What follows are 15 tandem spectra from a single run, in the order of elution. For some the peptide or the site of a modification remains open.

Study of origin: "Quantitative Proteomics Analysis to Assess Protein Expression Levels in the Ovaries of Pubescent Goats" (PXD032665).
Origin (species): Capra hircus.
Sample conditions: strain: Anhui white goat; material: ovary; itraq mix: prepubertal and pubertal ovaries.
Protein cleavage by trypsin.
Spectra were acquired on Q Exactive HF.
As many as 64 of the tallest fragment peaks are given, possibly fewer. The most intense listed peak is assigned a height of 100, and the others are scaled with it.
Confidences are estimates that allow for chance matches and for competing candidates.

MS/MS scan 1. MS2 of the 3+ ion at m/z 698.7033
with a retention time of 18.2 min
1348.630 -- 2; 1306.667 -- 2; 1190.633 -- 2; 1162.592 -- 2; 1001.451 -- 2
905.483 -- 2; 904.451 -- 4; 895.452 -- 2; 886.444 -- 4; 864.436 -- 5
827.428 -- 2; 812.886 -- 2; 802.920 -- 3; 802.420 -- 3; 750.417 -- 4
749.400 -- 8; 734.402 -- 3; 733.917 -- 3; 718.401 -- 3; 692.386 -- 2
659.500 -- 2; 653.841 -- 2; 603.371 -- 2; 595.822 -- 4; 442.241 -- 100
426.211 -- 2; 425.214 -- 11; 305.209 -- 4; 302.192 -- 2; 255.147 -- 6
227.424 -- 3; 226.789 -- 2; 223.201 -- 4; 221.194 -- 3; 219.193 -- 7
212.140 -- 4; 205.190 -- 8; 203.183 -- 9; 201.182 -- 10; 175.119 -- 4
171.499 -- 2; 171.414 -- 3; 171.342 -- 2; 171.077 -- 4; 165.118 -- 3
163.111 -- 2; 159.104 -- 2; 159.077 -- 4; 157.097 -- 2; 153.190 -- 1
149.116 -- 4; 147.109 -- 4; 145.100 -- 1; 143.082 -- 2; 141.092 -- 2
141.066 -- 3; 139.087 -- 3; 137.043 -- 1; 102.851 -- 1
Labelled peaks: none
ID: no reliable match

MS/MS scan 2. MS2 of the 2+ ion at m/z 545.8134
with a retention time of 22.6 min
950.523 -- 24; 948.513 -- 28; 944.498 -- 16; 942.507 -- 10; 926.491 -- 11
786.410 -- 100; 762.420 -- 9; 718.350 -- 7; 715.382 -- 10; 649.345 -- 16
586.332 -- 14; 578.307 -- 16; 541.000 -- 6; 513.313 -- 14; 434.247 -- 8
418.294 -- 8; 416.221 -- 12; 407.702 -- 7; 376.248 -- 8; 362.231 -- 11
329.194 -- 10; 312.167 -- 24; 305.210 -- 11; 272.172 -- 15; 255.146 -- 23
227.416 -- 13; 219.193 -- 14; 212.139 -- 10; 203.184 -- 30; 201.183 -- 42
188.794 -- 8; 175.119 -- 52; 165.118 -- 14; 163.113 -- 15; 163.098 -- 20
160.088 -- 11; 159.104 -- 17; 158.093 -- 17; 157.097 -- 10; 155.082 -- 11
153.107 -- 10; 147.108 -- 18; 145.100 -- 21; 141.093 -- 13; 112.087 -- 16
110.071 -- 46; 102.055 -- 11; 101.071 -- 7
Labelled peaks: 175.12 = y1 | 272.17 = y2 | 329.19 = y3 | 513.31 = y5 | 362.23 = b1 | 578.31 = b3 | 649.35 = b4 | 762.42 = b5 | 158.09 = y1-NH3 | 255.15 = y2-NH3 | 312.17 = y3-NH3 | 102.06 = imm E | 112.09 = imm R-NH3 | 305.21 = tag ion
ID: (+304.21)-GSEALGPR (confidence 85%)
Error: +3.4 ppm | Order not shown by the fragments: S2-E3

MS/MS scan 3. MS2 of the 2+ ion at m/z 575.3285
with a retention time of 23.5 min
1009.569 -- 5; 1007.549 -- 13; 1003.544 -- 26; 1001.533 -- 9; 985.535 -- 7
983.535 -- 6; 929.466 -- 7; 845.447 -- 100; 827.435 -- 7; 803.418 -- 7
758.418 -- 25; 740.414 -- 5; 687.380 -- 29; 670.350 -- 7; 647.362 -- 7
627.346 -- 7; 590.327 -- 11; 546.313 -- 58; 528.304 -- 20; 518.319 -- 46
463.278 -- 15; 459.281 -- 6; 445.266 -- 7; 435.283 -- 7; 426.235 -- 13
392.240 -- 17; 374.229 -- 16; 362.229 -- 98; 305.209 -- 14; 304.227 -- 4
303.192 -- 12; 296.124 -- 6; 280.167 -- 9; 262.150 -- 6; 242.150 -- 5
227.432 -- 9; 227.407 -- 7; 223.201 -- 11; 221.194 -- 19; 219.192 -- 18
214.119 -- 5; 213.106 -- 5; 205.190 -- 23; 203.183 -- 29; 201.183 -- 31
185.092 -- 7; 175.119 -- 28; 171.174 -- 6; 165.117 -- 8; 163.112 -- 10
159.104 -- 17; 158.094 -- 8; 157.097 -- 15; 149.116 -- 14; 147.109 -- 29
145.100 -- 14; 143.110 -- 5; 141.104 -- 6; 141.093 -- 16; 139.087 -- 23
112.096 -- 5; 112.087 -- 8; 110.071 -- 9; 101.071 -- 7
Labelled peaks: 175.12 = y1 | 262.15 = y2 | 590.33 = y5 | 687.38 = y6 | 758.42 = y7 | 392.24 = b1 | 463.28 = b2 | 647.36 = b4 | 158.09 = y1-NH3 | 670.35 = y6-NH3 | 740.41 = y7-H2O | 445.27 = b2-H2O | 435.28 = a2 | 101.07 = imm Q | 112.09 = imm R-NH3 | 305.21 = tag ion
ID: (+304.21)-SAPSLQSR (confidence 80%)

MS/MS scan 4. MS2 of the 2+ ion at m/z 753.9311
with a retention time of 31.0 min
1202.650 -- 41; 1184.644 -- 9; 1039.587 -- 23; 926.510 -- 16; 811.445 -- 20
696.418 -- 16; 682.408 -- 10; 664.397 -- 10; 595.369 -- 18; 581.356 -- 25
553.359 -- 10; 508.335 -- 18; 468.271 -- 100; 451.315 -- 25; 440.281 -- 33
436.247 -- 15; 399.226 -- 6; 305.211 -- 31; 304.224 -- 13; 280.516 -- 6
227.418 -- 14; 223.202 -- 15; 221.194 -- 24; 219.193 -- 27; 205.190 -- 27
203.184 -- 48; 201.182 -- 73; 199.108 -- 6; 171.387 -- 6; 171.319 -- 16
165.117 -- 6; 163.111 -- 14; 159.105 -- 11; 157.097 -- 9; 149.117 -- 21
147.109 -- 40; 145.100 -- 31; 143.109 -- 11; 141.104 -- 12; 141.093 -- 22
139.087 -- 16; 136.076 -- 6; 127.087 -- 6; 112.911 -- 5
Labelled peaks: 451.32 = y1 | 508.34 = y2 | 595.37 = y3 | 696.42 = y4 | 926.51 = y6 | 1039.59 = y7 | 468.27 = b1 | 581.36 = b2 | 682.41 = b3 | 811.45 = b4 | 664.40 = b3-H2O | 440.28 = a1 | 553.36 = a2 | 136.08 = imm Y | 305.21 = tag ion
ID: (+304.21)-YLTETSGK(+304.21) (confidence 98%)
Error: -4.9 ppm | Order not shown by the fragments: none

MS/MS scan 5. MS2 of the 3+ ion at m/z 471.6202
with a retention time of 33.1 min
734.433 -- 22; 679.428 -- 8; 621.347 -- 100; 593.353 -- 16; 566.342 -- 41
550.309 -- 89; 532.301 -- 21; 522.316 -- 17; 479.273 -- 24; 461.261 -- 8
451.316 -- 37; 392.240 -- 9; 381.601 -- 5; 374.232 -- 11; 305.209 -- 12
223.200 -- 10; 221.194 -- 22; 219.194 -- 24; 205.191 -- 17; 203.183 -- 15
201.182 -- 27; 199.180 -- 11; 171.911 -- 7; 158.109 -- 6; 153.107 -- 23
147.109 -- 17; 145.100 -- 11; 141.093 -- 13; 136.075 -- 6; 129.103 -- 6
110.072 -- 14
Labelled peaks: 451.32 = y1 | 566.34 = y2 | 679.43 = y3 | 392.24 = b1 | 479.27 = b2 | 550.31 = b3 | 621.35 = b4 | 734.43 = b5 | 461.26 = b2-H2O | 532.30 = b3-H2O | 522.32 = a3 | 593.35 = a4 | 305.21 = tag ion
ID: (+304.21)-SSAALLDK(+304.21) (confidence 98%)
Error: -7.7 ppm | Order not shown by the fragments: none

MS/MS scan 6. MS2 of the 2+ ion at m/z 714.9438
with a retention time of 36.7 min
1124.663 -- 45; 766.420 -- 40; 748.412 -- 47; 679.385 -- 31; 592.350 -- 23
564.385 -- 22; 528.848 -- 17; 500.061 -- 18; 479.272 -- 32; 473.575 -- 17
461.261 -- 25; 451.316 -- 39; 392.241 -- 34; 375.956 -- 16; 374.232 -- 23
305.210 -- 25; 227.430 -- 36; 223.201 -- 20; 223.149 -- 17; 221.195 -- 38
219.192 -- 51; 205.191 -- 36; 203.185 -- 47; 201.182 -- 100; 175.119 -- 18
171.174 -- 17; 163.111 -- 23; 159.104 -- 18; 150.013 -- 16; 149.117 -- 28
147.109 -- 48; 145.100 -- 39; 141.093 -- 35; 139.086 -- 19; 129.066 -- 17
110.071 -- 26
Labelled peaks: 451.32 = y1 | 392.24 = b1 | 479.27 = b2 | 592.35 = b3 | 679.39 = b4 | 766.42 = b5 | 461.26 = b2-H2O | 748.41 = b5-H2O | 305.21 = tag ion
ID: (+304.21)-SSISSVLK(+304.21) (confidence 90%)
Error: -5.5 ppm | Order not shown by the fragments: V6-L7

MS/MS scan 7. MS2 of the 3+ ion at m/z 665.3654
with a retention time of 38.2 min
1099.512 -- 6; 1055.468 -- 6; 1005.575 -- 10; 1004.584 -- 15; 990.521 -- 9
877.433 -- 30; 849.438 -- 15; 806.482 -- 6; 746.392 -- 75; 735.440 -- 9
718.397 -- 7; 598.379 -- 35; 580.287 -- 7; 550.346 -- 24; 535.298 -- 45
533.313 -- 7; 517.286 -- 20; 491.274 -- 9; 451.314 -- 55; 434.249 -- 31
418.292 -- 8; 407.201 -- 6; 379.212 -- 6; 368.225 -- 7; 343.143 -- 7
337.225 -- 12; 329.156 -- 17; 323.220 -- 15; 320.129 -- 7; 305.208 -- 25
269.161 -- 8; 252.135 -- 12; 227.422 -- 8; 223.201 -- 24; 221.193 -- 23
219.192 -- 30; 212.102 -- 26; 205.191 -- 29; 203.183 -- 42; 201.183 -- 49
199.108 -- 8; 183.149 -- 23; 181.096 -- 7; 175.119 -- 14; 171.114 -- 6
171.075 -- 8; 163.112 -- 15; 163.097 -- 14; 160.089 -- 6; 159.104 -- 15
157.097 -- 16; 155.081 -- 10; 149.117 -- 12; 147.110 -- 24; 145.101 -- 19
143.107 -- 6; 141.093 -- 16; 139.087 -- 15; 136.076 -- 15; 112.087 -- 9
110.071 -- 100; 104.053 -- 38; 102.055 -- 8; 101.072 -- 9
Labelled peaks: 451.31 = y1 | 598.38 = y2 | 735.44 = y3 | 368.23 = y3++ | 806.48 = y4 | 1004.58 = y6 | 434.25 = b1 | 535.30 = b2 | 746.39 = b4 | 877.43 = b5 | 990.52 = b6 | 517.29 = b2-H2O | 718.40 = a4 | 849.44 = a5 | 343.14 = int PNM | 407.20 = int PTAH | 102.06 = imm E | 104.05 = imm M | 110.07 = imm H | 305.21 = tag ion
ID: (+304.21)-ETPNMLPTAHFK(+304.21) (confidence 98%)
Error: -8.7 ppm | Order not shown by the fragments: P3-N4, P7-T8

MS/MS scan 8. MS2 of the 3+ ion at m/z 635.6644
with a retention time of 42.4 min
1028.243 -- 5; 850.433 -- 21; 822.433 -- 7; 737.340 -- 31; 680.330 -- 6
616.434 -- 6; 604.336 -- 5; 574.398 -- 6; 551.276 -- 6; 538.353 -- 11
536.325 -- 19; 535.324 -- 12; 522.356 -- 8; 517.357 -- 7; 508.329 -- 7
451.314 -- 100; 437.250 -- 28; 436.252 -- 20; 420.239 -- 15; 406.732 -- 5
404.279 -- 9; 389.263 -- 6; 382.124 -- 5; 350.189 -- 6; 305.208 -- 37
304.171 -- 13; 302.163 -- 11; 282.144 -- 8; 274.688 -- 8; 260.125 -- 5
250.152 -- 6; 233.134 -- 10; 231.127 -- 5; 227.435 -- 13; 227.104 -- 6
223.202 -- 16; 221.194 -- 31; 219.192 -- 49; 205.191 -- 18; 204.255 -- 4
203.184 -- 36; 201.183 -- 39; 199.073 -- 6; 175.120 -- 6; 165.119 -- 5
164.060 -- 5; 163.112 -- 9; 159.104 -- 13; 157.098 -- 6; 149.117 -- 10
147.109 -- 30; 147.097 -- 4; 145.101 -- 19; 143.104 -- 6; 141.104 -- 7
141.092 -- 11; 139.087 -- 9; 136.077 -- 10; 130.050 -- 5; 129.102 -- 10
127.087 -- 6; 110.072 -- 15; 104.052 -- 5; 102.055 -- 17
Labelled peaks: 451.31 = y1 | 522.36 = y2 | 420.24 = b1 | 551.28 = b2 | 680.33 = b3 | 737.34 = b4 | 850.43 = b5 | 604.34 = y9-H2O++ | 822.43 = a5 | 102.06 = imm E | 104.05 = imm M
ID: (+304.21)-DMEGLVDTSMAK(+304.21) (confidence 80%)

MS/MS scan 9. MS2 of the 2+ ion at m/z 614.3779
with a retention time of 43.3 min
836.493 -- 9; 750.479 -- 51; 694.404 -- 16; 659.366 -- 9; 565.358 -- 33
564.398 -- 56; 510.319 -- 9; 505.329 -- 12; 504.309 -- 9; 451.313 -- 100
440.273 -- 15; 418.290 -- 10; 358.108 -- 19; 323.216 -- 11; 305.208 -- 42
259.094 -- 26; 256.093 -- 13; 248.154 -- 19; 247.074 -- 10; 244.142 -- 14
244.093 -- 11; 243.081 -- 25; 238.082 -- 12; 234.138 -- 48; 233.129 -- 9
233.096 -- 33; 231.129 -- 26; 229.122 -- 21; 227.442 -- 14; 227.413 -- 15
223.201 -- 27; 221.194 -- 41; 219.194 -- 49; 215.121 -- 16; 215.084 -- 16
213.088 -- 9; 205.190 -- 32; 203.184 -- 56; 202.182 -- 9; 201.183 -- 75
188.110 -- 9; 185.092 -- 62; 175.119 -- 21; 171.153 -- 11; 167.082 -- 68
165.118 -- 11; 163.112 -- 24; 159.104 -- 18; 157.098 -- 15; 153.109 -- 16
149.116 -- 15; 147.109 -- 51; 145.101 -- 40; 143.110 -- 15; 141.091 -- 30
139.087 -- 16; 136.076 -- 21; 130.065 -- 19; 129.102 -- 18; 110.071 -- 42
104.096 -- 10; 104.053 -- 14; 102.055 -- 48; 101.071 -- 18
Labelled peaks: none
ID: not identified

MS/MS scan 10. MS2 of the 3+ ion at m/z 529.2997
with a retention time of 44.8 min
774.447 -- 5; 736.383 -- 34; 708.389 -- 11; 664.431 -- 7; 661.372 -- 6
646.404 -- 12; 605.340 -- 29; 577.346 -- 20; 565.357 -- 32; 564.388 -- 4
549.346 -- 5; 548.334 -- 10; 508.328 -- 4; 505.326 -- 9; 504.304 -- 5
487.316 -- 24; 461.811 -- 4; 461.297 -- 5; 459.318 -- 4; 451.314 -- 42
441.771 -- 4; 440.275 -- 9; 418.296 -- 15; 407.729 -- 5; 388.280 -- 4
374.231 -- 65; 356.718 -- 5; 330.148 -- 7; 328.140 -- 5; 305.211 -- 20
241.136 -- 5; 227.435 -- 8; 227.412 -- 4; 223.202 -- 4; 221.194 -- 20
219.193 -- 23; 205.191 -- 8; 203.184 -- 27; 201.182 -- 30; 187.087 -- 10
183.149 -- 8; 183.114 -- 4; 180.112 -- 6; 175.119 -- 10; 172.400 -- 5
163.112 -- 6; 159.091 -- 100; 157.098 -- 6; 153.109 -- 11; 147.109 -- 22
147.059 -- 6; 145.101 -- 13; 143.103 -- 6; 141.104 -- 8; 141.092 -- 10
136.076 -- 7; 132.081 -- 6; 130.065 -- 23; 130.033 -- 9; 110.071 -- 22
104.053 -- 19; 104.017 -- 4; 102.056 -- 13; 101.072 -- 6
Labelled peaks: none
ID: unknown

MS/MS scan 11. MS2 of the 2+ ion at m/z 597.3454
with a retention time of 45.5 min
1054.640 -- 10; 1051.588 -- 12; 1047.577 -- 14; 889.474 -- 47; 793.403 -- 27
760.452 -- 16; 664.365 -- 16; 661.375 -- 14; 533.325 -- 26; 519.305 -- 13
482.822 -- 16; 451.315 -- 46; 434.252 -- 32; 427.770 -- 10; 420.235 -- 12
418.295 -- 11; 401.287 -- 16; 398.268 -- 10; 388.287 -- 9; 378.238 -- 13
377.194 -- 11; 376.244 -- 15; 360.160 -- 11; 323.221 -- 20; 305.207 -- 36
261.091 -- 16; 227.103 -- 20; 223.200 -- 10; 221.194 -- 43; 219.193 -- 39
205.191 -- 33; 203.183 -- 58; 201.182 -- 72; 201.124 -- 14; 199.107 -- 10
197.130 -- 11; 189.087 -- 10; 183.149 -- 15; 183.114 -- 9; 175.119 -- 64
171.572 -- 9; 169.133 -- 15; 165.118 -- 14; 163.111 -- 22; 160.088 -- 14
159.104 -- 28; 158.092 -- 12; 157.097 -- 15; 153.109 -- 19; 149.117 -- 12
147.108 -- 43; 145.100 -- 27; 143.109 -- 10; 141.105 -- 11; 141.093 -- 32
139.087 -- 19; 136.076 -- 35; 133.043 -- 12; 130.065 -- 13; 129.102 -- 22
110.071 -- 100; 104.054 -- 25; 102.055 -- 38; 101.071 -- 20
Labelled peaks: 175.12 = y1 | 401.29 = y3 | 661.38 = y5 | 760.45 = y6 | 434.25 = b1 | 533.33 = b2 | 664.37 = b3 | 793.40 = b4 | 158.09 = y1-NH3 | 102.06 = imm E | 104.05 = imm M
ID: (+304.21)-EVMELIR (confidence 40%)

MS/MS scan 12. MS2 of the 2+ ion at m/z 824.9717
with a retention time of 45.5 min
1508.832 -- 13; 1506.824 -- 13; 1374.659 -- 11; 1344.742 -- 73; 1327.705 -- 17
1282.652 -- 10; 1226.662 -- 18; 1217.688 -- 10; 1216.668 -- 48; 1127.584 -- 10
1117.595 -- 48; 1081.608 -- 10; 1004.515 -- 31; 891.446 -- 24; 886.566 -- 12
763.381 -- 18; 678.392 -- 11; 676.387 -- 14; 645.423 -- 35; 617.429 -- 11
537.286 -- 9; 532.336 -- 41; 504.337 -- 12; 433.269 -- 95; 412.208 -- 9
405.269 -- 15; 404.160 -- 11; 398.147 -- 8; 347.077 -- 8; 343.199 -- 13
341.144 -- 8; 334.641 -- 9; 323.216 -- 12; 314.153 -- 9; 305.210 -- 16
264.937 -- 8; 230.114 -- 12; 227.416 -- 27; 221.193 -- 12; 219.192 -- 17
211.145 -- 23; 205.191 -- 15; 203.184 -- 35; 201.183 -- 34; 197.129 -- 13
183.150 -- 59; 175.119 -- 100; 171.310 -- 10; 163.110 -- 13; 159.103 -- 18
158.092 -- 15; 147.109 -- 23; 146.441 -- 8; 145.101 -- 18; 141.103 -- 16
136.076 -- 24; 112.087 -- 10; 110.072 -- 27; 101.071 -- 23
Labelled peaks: 175.12 = y1 | 763.38 = y6 | 891.45 = y7 | 1004.52 = y8 | 1117.60 = y9 | 1216.67 = y10 | 433.27 = b1 | 532.34 = b2 | 645.42 = b3 | 886.57 = b5 | 158.09 = y1-NH3 | 404.16 = y3-NH3 | 405.27 = a1 | 504.34 = a2 | 617.43 = a3 | 230.11 = int QT | 343.20 = int LQT | 101.07 = imm Q | 112.09 = imm R-NH3 | 305.21 = tag ion
ID: (+304.21)-QVLLQTQLMDR (confidence 85%)
Error: +0.2 ppm | Order not shown by the fragments: T6-D10

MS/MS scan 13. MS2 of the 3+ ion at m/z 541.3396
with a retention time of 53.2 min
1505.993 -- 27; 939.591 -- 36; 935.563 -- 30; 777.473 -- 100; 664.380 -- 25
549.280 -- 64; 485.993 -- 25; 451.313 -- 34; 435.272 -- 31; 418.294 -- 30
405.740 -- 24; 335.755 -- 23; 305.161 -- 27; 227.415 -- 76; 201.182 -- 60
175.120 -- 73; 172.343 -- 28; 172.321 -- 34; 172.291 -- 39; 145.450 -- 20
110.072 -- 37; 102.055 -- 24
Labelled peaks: none
ID: no confident match

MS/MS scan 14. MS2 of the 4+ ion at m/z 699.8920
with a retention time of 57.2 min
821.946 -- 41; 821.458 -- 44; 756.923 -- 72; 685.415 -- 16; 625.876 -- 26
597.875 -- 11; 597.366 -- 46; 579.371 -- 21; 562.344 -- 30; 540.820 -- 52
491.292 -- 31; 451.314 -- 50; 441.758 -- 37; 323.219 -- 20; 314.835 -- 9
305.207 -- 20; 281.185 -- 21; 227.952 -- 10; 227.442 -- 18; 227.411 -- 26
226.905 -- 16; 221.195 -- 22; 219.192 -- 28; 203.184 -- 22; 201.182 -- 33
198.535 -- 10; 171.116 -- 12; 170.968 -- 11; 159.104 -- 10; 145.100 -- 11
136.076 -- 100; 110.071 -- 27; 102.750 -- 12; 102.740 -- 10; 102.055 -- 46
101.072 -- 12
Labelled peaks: none
ID: no reliable match

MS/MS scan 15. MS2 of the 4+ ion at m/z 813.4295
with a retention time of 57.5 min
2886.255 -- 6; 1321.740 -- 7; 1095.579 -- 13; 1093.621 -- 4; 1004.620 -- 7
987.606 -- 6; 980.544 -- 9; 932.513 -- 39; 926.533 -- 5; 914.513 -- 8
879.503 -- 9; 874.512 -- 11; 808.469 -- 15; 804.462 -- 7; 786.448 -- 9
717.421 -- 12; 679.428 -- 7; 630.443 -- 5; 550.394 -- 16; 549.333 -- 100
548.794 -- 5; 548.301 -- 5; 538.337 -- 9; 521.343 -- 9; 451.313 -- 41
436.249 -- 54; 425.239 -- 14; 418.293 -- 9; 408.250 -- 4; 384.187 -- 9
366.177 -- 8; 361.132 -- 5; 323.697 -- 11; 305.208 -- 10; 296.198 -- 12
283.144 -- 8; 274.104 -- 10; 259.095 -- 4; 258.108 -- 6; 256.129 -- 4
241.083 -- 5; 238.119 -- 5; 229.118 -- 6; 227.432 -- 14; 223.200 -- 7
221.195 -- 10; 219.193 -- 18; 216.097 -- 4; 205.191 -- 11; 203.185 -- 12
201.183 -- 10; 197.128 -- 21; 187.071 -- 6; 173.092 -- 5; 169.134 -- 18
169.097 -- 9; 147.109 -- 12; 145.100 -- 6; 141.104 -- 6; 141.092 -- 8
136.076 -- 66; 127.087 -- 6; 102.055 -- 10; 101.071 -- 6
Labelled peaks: 451.31 = y1 | 550.39 = y2 | 679.43 = y3 | 808.47 = y4 | 879.50 = y5 | 980.54 = y6 | 1093.62 = y7 | 1321.74 = y9 | 436.25 = b1 | 549.33 = b2 | 717.42 = b4 | 804.46 = b5 | 932.51 = b6 | 1095.58 = b7 | 786.45 = b5-H2O | 914.51 = b6-H2O | 408.25 = a1 | 521.34 = a2 | 169.10 = int PA | 169.13 = int PV-CO | 173.09 = int TA | 187.07 = int GE | 197.13 = int PV | 216.10 = int SQ | 229.12 = int VE | 238.12 = int PAS-H2O | 256.13 = int PAS | 296.20 = int PVV | 361.13 = int SSGE | 384.19 = int PASQ | 425.24 = int PVVE | 101.07 = imm Q | 102.06 = imm E | 136.08 = imm Y | 305.21 = tag ion
ID: (+304.21)-MIPASQYFSSGEMPVVELTAEEVK(+304.21) (confidence 90%)
Error: +3.9 ppm | Order not shown by the fragments: P3-A4, F8-V15, V16-E17